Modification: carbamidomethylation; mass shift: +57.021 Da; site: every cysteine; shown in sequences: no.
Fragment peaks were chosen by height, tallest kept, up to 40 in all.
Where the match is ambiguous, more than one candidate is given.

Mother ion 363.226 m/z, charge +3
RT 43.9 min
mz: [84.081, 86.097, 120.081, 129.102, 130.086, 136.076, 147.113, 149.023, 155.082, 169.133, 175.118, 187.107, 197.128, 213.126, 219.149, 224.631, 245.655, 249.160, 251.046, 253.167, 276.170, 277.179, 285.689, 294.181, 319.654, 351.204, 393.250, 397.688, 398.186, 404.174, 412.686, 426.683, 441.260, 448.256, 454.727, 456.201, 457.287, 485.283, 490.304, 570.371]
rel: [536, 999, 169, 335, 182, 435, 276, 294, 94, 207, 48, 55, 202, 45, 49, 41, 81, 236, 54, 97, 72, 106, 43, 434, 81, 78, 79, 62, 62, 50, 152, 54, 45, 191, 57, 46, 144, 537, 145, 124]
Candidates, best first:
1) IRTNLPVFK	99%
Mods: none
Theoretical neutral mass: 1086.6550 Da
Explained intensity: 61%
Bond coverage: 5 of 8
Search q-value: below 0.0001
Protein: Sorting nexin-3 (DPMN_043234, A0A9D4D1Z1)
Protein positions: 51-59
Taxon: Dreissena polymorpha
Neutral mass: 1086.656 Da
Stretches of unproven order: I1-N4
Ions assigned: 147.113 is y_1, 294.181 is y_2, 393.250 is y_3, 197.128 is y_3(2+), 490.304 is y_4, 245.655 is y_4(2+), 485.283 is b_4, 129.102 is y_1-H2O, 130.086 is y_1-NH3, 276.170 is y_2-H2O, 253.167 is b_2-NH3, 457.287 is a_4, 84.081 is imm. K-NH3, 86.097 is imm. L/I, 120.081 is imm. F

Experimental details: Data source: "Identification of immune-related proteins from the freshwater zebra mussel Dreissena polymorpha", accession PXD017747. Sample species: Dreissena polymorpha. Enzymatic digestion was performed using trypsin. The peptides were measured on Q Exactive HF.